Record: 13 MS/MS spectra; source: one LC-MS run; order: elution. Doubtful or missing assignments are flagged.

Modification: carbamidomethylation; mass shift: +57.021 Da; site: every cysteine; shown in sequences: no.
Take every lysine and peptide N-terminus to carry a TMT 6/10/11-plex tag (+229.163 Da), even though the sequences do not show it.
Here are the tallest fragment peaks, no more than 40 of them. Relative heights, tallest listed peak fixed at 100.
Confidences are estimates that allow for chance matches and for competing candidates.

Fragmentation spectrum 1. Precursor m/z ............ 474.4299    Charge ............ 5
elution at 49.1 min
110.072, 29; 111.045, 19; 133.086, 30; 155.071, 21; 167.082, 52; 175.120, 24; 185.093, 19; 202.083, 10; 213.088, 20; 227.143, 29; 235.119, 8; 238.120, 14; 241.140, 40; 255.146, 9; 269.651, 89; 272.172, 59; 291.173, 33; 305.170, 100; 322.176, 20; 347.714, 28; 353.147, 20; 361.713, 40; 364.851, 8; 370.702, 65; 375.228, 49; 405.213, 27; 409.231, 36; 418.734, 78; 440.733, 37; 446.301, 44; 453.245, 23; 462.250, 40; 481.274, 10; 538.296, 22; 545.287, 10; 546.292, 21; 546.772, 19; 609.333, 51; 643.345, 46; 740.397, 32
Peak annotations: 175.120 -> y1 +R; 272.172 -> y2 +P; 409.231 -> y3 +H; 546.292 -> y4 +H; 643.345 -> y5 +P; 322.176 -> y5^2+; 740.397 -> y6 +P; 370.702 -> y6^2+; 481.274 -> b3 +GGH; 241.140 -> b3^2+; 538.296 -> b4 +G; 269.651 -> b4^2+; 609.333 -> b5 +A; 305.170 -> b5^2+; 361.713 -> b6^2+ +I; 418.734 -> b7^2+ +N; 462.250 -> b8^2+ +S; 255.146 -> y2-NH3; 405.213 -> y7-H3PO4^2+; 440.733 -> y8-H3PO4^2+; 546.772 -> y10-H3PO4^2+; 453.245 -> b8-H2O^2+; 545.287 -> b10-H2O^2+; 167.082 -> internal SP-H2O; 185.093 -> internal SP; 202.083 -> internal NS; 213.088 -> internal PD; 235.119 -> internal PH; 110.072 -> H immonium
Peptide call: GGHGAINSPSAPDAS(+79.97)PPHHPR
Posterior probability: 99%
Modifications: phosphorylation on S15; Taxon: Mus musculus; Precursor neutral mass: 2367.113 Da

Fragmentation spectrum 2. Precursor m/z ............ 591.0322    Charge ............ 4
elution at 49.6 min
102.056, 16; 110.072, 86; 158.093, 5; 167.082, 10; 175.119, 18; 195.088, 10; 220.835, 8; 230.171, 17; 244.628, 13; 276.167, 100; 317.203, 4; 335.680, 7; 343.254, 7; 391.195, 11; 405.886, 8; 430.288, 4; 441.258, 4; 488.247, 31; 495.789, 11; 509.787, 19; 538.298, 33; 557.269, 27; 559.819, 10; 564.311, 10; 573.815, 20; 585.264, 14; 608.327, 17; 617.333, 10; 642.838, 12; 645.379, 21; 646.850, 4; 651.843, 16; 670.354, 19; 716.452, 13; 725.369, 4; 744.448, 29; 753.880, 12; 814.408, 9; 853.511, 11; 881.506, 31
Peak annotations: 175.119 -> y1 +R; 276.167 -> y2 +T; 391.195 -> y3 +D; 488.247 -> y4 +P; 244.628 -> y4^2+; 343.254 -> b1 +L; 430.288 -> b2 +S; 645.379 -> b4 +QS; 744.448 -> b5 +V; 881.506 -> b6 +H; 441.258 -> b6^2+; 509.787 -> b7^2+ +H; 538.298 -> b8^2+ +G; 573.815 -> b9^2+ +A; 617.333 -> b10^2+ +S; 725.369 -> b12^2+ +SE; 753.880 -> b13^2+ +G; 158.093 -> y1-NH3; 557.269 -> y5-H3PO4; 670.354 -> y6-H3PO4; 335.680 -> y6-H3PO4^2+; 814.408 -> y8-H3PO4; 608.327 -> b10-H2O^2+; 651.843 -> b11-H2O^2+; 716.452 -> a5; 853.511 -> a6; 195.088 -> internal HG; 102.056 -> E immonium; 110.072 -> H immonium; 230.171 -> tag ion
Peptide call: LSQSVHHGASSEGSLS(+79.97)PDTR
Posterior probability: 99%
Modifications: phosphorylation on S16; Taxon: Mus musculus; Precursor neutral mass: 2360.100 Da

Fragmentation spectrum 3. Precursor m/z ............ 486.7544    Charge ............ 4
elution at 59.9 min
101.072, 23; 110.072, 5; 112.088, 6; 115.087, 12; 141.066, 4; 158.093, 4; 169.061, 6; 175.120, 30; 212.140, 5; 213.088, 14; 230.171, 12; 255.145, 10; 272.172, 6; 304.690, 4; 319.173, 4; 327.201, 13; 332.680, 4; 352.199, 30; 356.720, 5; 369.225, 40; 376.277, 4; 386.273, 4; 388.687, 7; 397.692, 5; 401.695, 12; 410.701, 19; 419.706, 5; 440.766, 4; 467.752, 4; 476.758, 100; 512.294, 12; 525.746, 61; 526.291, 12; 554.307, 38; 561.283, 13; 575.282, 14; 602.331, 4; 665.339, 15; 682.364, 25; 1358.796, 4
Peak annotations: 175.120 -> y1 +R; 272.172 -> y2 +P; 369.225 -> y3 +P; 554.307 -> y5 +GQ; 682.364 -> y6 +Q; 386.273 -> b1 +R; 419.706 -> b5^2+; 525.746 -> b7^2+ +PD; 575.282 -> b8^2+ +V; 158.093 -> y1-NH3; 255.145 -> y2-NH3; 352.199 -> y3-NH3; 665.339 -> y6-NH3; 327.201 -> b4-H3PO4^2+; 410.701 -> b5-H2O^2+; 476.758 -> b7-H3PO4^2+; 526.291 -> b8-H3PO4^2+; 213.088 -> internal PD; 101.072 -> Q immonium; 112.088 -> R-NH3 immonium; 230.171 -> tag ion
Peptide call: RPS(+79.97)TSPDVLQGQPPR
Posterior probability: 50%
Lower-ranked matches: RPST(+79.97)SPDVLQGQPPR, probability 35%; RPSTS(+79.97)PDVLQGQPPR, probability 10%
Taxon: Mus musculus; Precursor neutral mass: 1942.988 Da

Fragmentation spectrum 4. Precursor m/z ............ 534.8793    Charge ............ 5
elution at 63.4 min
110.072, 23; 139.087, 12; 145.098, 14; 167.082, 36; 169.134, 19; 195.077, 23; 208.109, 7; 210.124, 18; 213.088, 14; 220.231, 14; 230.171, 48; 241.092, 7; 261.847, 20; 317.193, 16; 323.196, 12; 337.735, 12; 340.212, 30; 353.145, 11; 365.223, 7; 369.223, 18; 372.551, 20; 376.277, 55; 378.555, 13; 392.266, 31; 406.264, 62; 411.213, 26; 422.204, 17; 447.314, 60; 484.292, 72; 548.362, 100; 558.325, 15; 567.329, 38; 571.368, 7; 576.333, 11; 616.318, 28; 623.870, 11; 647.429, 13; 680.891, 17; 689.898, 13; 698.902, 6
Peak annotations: 376.277 -> y1 +K; 447.314 -> y2 +A; 548.362 -> y3 +T; 647.429 -> y4 +V; 337.735 -> b2^2+ +KS; 406.264 -> b3^2+ +H; 484.292 -> b5-H3PO4^2+; 576.333 -> b7-H3PO4^2+; 616.318 -> b7-H2O^2+; 689.898 -> b9-H3PO4^2+; 213.088 -> internal PD; 110.072 -> H immonium; 230.171 -> tag ion
Peptide call: KSHSS(+79.97)PSLNPDAS(+79.97)PVTAK
Posterior probability: 80%
Lower-ranked matches: KSHS(+79.97)SPSLNPDAS(+79.97)PVTAK, probability 10%
Taxon: Mus musculus; Precursor neutral mass: 2669.360 Da

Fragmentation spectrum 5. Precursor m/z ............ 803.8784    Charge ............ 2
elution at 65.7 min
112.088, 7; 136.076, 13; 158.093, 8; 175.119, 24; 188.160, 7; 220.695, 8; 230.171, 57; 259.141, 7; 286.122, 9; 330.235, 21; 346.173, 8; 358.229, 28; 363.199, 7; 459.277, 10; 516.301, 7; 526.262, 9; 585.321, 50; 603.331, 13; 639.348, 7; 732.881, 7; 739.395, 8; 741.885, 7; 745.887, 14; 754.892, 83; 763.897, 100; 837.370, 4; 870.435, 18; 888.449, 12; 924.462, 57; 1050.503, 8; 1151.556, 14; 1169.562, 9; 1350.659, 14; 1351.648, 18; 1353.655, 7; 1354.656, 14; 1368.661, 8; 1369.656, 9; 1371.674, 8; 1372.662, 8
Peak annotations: 175.119 -> y1 +R; 363.199 -> y3 +ST; 526.262 -> y4 +Y; 639.348 -> y5 +I; 924.462 -> y8 +PGM; 358.229 -> b1 +Q; 459.277 -> b2 +T; 516.301 -> b3 +G; 837.370 -> b6 +S(+79.97)PG; 158.093 -> y1-NH3; 259.141 -> y2-NH3; 346.173 -> y3-NH3; 1050.503 -> y10-H3PO4; 1151.556 -> y11-H3PO4; 585.321 -> b4-H3PO4; 739.395 -> b6-H3PO4; 870.435 -> b7-H3PO4; 330.235 -> a1; 754.892 -> prec-H3PO4^2+; 286.122 -> internal PGM; 112.088 -> R-NH3 immonium; 136.076 -> Y immonium; 230.171 -> tag ion
Peptide call: QTGS(+79.97)PGMIYSTR
Posterior probability: 99%
Modifications: phosphorylation on S4; Taxon: Mus musculus; Precursor neutral mass: 1605.742 Da

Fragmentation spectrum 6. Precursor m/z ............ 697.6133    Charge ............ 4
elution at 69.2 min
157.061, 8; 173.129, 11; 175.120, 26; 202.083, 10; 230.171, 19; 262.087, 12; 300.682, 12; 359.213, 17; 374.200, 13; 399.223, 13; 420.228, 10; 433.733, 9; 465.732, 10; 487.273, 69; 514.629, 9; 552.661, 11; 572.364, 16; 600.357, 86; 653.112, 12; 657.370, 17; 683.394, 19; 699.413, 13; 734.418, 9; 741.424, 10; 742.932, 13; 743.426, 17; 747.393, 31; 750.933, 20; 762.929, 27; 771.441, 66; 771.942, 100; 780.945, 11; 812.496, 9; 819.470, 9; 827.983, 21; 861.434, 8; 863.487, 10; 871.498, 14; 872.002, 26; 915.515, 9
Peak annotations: 175.120 -> y1 +R; 359.213 -> b1 +E; 487.273 -> b2 +Q; 600.357 -> b3 +L; 747.393 -> b4 +M(+15.99); 861.434 -> b5 +N; 812.496 -> y5-H3PO4; 699.413 -> y11-H3PO4^2+; 742.932 -> y12-H3PO4^2+; 771.441 -> y13-H3PO4^2+; 827.983 -> y14-H3PO4^2+; 871.498 -> y15-H3PO4^2+; 683.394 -> b4-CH4SO; 572.364 -> a3; 202.083 -> internal NS; 262.087 -> internal M(+15.99)N; 230.171 -> tag ion; 771.942 -> y13-H3PO4^2+ isotope; 872.002 -> y15-H3PO4^2+ isotope
Peptide call: EQLM(+15.99)NSSLGSGTASLRS(+79.97)NPKR
Posterior probability: 70%
Lower-ranked matches: EQLM(+15.99)NSSLGSGTAS(+79.97)LRSNPKR, probability 15%; EQLM(+15.99)NSSLGSGT(+79.97)ASLRSNPKR, probability 10%
Taxon: Mus musculus; Precursor neutral mass: 2786.424 Da

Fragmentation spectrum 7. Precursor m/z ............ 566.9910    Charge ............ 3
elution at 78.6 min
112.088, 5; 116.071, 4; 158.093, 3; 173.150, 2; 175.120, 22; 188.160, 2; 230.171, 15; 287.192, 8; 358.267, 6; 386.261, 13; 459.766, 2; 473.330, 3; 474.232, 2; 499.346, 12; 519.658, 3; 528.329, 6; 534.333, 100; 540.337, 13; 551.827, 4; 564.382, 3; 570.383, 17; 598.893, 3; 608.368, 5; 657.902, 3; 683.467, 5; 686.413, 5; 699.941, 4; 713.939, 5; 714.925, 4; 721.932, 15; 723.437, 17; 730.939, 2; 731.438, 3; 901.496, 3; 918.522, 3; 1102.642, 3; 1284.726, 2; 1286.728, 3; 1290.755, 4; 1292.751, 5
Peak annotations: 175.120 -> y1 +R; 287.192 -> b1 +G; 386.261 -> b2 +V; 499.346 -> b3 +I; 570.383 -> b4 +A; 683.467 -> b5 +I; 564.382 -> b7^2+ +SK; 158.093 -> y1-NH3; 474.232 -> y4-H3PO4; 918.522 -> y6-H3PO4; 459.766 -> y6-H3PO4^2+; 1102.642 -> y8-H3PO4; 551.827 -> y8-H3PO4^2+; 608.368 -> y9-H3PO4^2+; 657.902 -> y10-H3PO4^2+; 598.893 -> b8-H3PO4^2+; 713.939 -> b10-H3PO4^2+; 358.267 -> a2; 534.333 -> prec-H3PO4^3+; 112.088 -> R-NH3 immonium; 230.171 -> tag ion
Peptide call: GVIAISKS(+79.97)TER
Posterior probability: 90%
Lower-ranked matches: GVIAISKST(+79.97)ER, probability 10%
Modifications: phosphorylation on S8; Taxon: Mus musculus; Precursor neutral mass: 1697.951 Da

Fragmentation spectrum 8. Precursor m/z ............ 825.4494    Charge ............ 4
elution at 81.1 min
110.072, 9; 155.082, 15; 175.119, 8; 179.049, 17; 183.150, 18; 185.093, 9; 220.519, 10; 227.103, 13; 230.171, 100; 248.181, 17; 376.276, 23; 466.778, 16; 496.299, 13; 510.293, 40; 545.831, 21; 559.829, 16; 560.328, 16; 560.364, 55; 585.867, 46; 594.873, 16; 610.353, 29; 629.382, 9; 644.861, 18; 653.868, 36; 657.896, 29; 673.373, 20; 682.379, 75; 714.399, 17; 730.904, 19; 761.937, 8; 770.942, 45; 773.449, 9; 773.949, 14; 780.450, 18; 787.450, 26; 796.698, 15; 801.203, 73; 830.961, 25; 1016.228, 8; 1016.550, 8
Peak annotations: 376.276 -> y1 +K; 560.364 -> y3 +PS; 466.778 -> b4^2+; 510.293 -> b5^2+ +S; 559.829 -> b6^2+ +V; 610.353 -> b7^2+ +T; 653.868 -> b8^2+ +S; 682.379 -> b9^2+ +G; 730.904 -> b10^2+ +P; 787.450 -> b11^2+ +L; 830.961 -> b12^2+ +S; 629.382 -> y4-H3PO4; 585.867 -> y7-H3PO4^2+; 657.896 -> y9-H3PO4^2+; 770.942 -> y11-H3PO4^2+; 644.861 -> b8-H2O^2+; 673.373 -> b9-H2O^2+; 155.082 -> internal GP; 185.093 -> internal SP; 227.103 -> internal PE; 230.171 -> tag ion; 560.328 -> b6^2+ isotope
Peptide call: DKTESVTSGPLSPEGSPSKS(+79.97)PSK
Posterior probability: 80%
Lower-ranked matches: DKTESVTSGPLSPEGS(+79.97)PSKSPSK, probability 10%; DKTESVTSGPLSPEGSPS(+79.97)KSPSK, probability 5%
Taxon: Mus musculus; Precursor neutral mass: 3297.768 Da

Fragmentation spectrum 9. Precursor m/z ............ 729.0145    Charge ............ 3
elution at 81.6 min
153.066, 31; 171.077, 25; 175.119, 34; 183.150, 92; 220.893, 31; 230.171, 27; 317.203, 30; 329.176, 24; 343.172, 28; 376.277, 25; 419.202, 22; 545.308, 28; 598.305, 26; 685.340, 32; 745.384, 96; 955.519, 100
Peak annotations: 175.119 -> y1 +R; 545.308 -> y4 +QIE; 745.384 -> y6 +AE; 955.519 -> y8 +PI; 317.203 -> b1 +S; 598.305 -> b4-H3PO4; 685.340 -> b5-H3PO4; 230.171 -> tag ion
Peptide call: SPS(+79.97)DSSTASTPIAEQIER
Posterior probability: 45%
Lower-ranked matches: SPSDS(+79.97)STASTPIAEQIER, probability 20%; S(+79.97)PSDSSTASTPIAEQIER, probability 5%; SPSDSSTAST(+79.97)PIAEQIER, probability 5%
Precursor neutral mass: 2184.022 Da

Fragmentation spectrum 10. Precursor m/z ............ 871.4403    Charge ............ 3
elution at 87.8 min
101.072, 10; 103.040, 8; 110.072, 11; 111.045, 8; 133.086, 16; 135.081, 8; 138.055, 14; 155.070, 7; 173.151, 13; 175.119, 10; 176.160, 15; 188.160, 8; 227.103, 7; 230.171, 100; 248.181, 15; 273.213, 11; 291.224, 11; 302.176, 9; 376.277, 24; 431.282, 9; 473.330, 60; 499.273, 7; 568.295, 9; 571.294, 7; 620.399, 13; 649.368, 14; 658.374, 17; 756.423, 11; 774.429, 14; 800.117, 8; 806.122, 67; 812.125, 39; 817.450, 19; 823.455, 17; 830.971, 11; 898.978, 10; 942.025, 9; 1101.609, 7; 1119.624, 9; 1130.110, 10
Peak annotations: 376.277 -> y1 +K; 473.330 -> y2 +P; 620.399 -> y3 +F; 1119.624 -> y7; 1101.609 -> y7-H2O; 830.971 -> y10-H3PO4^2+; 756.423 -> b5-H3PO4; 101.072 -> Q immonium; 230.171 -> tag ion
Peptide call: S(+79.97)RSVDKS(+79.97)DEELQFPK
Posterior probability: 50%
Lower-ranked matches: SRS(+79.97)VDKS(+79.97)DEELQFPK, probability 40%
Taxon: Mus musculus; Precursor neutral mass: 2611.299 Da

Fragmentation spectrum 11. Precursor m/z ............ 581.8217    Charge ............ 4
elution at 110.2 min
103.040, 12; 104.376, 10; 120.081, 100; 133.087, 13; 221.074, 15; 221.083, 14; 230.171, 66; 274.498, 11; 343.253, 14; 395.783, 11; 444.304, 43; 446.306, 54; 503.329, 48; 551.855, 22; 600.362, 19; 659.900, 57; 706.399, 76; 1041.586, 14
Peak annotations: 395.783 -> y3^2+ +GKK; 446.306 -> y4^2+ +T; 503.329 -> y5^2+ +N; 551.855 -> y6^2+ +P; 343.253 -> b1 +L; 444.304 -> b2 +T; 706.399 -> b4 +FD; 659.900 -> y8-H3PO4^2+; 120.081 -> F immonium; 230.171 -> tag ion
Peptide call: LTFDTTFS(+79.97)PNTGKK
Posterior probability: 95%
Modifications: phosphorylation on S8; Taxon: Mus musculus; Precursor neutral mass: 2323.258 Da

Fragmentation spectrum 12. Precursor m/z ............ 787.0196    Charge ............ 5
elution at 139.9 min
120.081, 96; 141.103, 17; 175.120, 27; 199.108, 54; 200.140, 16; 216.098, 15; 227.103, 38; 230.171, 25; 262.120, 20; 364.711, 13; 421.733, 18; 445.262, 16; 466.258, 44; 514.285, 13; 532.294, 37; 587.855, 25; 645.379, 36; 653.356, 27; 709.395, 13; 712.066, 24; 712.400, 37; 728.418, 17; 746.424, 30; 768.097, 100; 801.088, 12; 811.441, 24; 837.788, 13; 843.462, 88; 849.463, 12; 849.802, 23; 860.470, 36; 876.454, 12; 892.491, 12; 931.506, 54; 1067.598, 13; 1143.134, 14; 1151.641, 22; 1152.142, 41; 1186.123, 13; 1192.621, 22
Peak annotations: 175.120 -> y1 +R; 587.855 -> y8^2+; 709.395 -> y10^2+ +QD; 445.262 -> b2 +SQ; 532.294 -> b3 +S; 645.379 -> b4 +L; 746.424 -> b5 +T; 860.470 -> b6 +N; 931.506 -> b7 +A; 1192.621 -> b9 +FN; 892.491 -> y14-H3PO4^2+; 1067.598 -> y17-H3PO4^2+; 1151.641 -> y19-H3PO4^2+; 514.285 -> b3-H2O; 728.418 -> b5-H2O; 199.108 -> internal PE-CO; 216.098 -> internal QS; 227.103 -> internal PE; 262.120 -> internal FN; 120.081 -> F immonium; 230.171 -> tag ion; 1152.142 -> y19-H3PO4^2+ isotope
Peptide call: SQSLTNAFNLPEPAPPRPSLS(+79.97)QDEVKAETIR
Posterior probability: 55%
Lower-ranked matches: SQSLTNAFNLPEPAPPRPS(+79.97)LSQDEVKAETIR, probability 30%
Taxon: Mus musculus; Precursor neutral mass: 3930.062 Da

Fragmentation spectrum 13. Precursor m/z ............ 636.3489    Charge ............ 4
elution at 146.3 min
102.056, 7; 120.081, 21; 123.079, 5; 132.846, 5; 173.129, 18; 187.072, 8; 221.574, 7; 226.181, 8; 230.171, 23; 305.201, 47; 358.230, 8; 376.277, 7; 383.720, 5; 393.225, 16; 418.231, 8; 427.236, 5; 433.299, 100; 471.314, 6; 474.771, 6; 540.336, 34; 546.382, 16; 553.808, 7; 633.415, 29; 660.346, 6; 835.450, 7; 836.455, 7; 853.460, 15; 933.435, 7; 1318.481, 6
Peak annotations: 376.277 -> y1 +K; 433.299 -> y2 +G; 546.382 -> y3 +L; 633.415 -> y4 +S; 358.230 -> b1 +Q; 471.314 -> b2 +L; 540.336 -> b3-H3PO4; 853.460 -> b6-H3PO4; 933.435 -> b6-H2O; 187.072 -> internal GE; 102.056 -> E immonium; 120.081 -> F immonium; 230.171 -> tag ion
Peptide call: QLS(+79.97)PESLGTLQFGELSLGK
Posterior probability: 90%
Modifications: phosphorylation on S3; Taxon: Mus musculus; Precursor neutral mass: 2541.366 Da

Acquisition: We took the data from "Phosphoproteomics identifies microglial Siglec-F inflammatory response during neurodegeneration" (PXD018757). The biological material was derived from Mus musculus. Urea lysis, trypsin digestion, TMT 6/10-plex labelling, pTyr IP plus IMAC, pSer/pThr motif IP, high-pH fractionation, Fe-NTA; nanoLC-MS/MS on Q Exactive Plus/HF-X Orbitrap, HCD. Recorded for this sample: method: TMT labelled, phosphopeptide enrichment, LC-MS/MS. The peptides result from digestion with trypsin. Fragmentation type: HCD.